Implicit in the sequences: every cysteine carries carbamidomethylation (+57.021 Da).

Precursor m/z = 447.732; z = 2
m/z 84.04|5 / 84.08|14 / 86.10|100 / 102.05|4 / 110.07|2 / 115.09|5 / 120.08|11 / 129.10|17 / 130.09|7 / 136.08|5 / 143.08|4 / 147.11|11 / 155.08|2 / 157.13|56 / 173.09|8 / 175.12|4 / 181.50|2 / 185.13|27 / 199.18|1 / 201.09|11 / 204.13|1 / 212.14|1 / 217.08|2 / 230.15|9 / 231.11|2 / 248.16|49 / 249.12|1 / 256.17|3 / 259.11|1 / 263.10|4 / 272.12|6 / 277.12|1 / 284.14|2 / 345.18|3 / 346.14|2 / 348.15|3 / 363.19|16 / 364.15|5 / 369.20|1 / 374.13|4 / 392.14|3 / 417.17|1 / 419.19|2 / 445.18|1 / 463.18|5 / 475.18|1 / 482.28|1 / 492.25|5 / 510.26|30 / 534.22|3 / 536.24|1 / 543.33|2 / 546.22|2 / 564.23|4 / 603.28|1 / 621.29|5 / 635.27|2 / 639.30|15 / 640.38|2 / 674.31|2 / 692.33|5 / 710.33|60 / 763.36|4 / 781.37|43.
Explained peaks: 84.04 (E-H2O immonium), 84.08 (K-NH3 immonium), 86.10 (L/I immonium), 102.05 (E immonium), 115.09 (int(AA-CO)), 120.08 (F immonium), 129.10 (y1-H2O), 130.09 (y1-NH3), 143.08 (int(AA)), 147.11 (y1), 157.13 (a2), 173.09 (int(AE-CO)), 185.13 (b2), 201.09 (int(AE)), 217.08 (int(DT)), 230.15 (y2-H2O), 248.16 (y2), 249.12 (int(EF-CO)), 256.17 (b3), 259.11 (int(EF-H2O)), 263.10 (int(FD)), 272.12 (int(AAE)), 277.12 (int(EF)), 345.18 (y3-H2O), 346.14 (int(FDT-H2O)), 348.15 (int(AEF)), 363.19 (y3), 364.15 (int(FDT)), 374.13 (int(EFD-H2O)), 392.14 (int(EFD)), 419.19 (int(AAEF)), 463.18 (int(AEFD)), 492.25 (y4-H2O), 510.26 (y4), 621.29 (y5-H2O), 639.30 (y5), 692.33 (y6-H2O), 710.33 (y6), 763.36 (y7-H2O), 781.37 (y7)
Rank 1: LAAEFDTK
Certainty: 0.99
Not ruled out: none in contention
PTMs: none | Matched intensity: 92% | Protein: Thioredoxin domain-containing protein (KIW84_032323, A0A9D5B1I4) | Organism: Pisum sativum | Neutral mass: 893.449 Da | Stretches of unproven order: none

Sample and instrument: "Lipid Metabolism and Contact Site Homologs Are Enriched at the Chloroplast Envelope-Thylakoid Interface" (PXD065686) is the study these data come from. Species of origin: Lathyrus oleraceus. Conditions of this sample: material: chloroplast membrane fraction; extract: sucrose gradient membrane fraction, in-gel tryptic digest. The enzyme used for digestion was trypsin. Instrument = Orbitrap Eclipse.